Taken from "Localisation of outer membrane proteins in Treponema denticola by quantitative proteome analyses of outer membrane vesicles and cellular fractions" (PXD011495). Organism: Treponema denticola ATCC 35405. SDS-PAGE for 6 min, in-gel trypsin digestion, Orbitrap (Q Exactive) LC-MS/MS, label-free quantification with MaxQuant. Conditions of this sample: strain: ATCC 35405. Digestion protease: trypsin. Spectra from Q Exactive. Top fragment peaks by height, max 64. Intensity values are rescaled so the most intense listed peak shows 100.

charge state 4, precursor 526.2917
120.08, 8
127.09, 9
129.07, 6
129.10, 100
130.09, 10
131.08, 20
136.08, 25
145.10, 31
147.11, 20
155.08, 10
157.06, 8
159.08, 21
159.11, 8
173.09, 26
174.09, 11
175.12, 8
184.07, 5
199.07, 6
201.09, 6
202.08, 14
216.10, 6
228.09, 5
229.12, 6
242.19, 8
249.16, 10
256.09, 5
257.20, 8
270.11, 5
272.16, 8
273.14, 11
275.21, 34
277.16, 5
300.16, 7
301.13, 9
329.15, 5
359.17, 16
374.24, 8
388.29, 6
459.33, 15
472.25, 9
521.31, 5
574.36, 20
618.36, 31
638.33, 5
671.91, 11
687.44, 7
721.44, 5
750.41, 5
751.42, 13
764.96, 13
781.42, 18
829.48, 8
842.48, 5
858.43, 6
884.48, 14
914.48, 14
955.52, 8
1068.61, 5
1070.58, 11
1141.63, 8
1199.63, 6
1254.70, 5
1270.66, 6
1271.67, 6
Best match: ATNSAESVSIRDALIDAIKK (99%)
Modified residues: none
Monoisotopic mass: 2101.1379 Da
Precursor error: -0.1 ppm
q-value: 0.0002
From protein: 5'-nucleotidase family protein (TDE_2257, Q73KG1)
Residues: 497-516
Measured neutral mass: 2101.138 Da
Assignments: 147.11 y1, 275.21 y2, 388.29 y3, 459.33 y4, 574.36 y5, 687.44 y6, 671.91 y12++, 721.44 y13++, 764.96 y14++, 829.48 y15++, 173.09 b2, 914.48 b18++, 129.10 y1-H2O, 130.09 y1-NH3, 257.20 y2-H2O, 155.08 b2-H2O, 270.11 b3-NH3, 145.10 a2, 300.16 int DAL, 472.25 int SIRD
Looks chimeric with: TGIYPFNLK [z=2] - 159.08 b2, 272.16 b3, 374.24 y3, 521.31 y4, 618.36 y5, 781.42 y6